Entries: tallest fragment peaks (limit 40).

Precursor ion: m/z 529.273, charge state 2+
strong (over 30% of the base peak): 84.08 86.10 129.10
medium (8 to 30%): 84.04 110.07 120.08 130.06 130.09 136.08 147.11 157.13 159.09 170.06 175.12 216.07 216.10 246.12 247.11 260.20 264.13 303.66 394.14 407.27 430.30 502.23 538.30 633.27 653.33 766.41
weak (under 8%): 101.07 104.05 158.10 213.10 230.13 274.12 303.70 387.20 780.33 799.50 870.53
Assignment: QYLDMFLK
Assignment confidence: confident
Modified residues: none
Chemical formula: C50H76N10O13S
Theoretical neutral mass: 1056.5314 Da
Protein: Thiamine pyrophosphate-dependent dehydrogenase E1 component subunit alpha (IGS65_008290, A0AAX1K1M4)
Position in protein: 17-24
Species: Streptococcus mutans
Residues whose order the peaks leave open: Q1-Y2
Fragment annotation: 147.11: y1+, 260.20: y2+, 407.27: y3+, 538.30: y4+, 653.33: y5+, 766.41: y6+, 129.10: y1-H2O+, 130.09: y1-NH3+, 274.12: b2-H2O+, 387.20: b3-H2O+, 502.23: b4-H2O+, 633.27: b5-H2O+, 780.33: b6-H2O+, 101.07: a1+, 264.13: a2+, 394.14: internal-DMF, 84.04: Q-NH3 immonium, 84.08: K-NH3 immonium, 86.10: L/I immonium, 104.05: M immonium, 120.08: F immonium, 136.08: Y immonium

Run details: Sample: Streptococcus mutans serotype C. Experimental condition: material: cytoplasmic membrane; medium: Terleckyj defined medium; genotype: wild type. The digesting enzyme was trypsin. The peptides were measured on Q Exactive HF.